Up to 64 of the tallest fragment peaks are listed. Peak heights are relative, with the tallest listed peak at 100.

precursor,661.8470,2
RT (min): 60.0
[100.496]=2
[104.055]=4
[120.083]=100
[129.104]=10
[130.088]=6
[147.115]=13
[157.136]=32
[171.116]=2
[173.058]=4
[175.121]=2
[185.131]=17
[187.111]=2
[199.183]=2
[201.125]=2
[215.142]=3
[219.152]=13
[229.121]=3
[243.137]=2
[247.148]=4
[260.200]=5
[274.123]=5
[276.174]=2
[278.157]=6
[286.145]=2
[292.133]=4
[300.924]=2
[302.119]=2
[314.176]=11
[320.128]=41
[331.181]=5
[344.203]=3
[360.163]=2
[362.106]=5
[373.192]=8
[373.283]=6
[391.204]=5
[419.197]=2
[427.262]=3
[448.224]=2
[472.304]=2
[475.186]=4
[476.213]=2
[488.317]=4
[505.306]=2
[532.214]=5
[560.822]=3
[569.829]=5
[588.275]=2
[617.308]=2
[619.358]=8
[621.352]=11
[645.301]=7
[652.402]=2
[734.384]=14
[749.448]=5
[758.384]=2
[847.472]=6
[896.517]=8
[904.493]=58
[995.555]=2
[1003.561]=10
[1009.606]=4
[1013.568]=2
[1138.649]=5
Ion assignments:
104.055 → immonium M
120.083 → immonium F
129.104 → y1-H2O
130.088 → y1-NH3
147.115 → y1
171.116 → int. GI
173.058 → b2
201.125 → int. ID-CO
219.152 → int. FV-CO
229.121 → int. ID
247.148 → int. FV
260.200 → y2
286.145 → int. GID
292.133 → a3
302.119 → b3-H2O
320.128 → b3
360.163 → int. IDM
362.106 → int. DMD
373.283 → y3
391.204 → a4
419.197 → b4
488.317 → y4
619.358 → y5
734.384 → y6
847.472 → y7
904.493 → y8
1003.561 → y9
Top candidate: GDFVGIDMDLLK
Est. probability: 0.99
Not ruled out: -
Elemental formula: C59H95N13O19S | Monoisotopic mass: 1321.6588 Da | Precursor mass error: +15.6 ppm | Backbone bonds with an ion: 10 of 11 | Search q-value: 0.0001 | Measured neutral mass: 1321.679 Da

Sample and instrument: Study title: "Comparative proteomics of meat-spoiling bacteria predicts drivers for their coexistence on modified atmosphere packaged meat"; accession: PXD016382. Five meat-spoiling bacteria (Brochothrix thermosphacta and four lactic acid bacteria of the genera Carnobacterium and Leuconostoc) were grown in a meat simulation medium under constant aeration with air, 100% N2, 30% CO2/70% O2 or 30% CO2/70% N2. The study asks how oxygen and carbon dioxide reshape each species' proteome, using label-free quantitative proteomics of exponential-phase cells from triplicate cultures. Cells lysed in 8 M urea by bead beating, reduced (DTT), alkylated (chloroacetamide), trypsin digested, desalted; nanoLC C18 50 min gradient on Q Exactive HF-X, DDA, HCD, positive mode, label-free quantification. Sample conditions: material: bacterial cells; medium: meat simulation medium; time: exponential growth phase. enzyme=trypsin. Instrument: Q Exactive HF-X; fragmentation: HCD.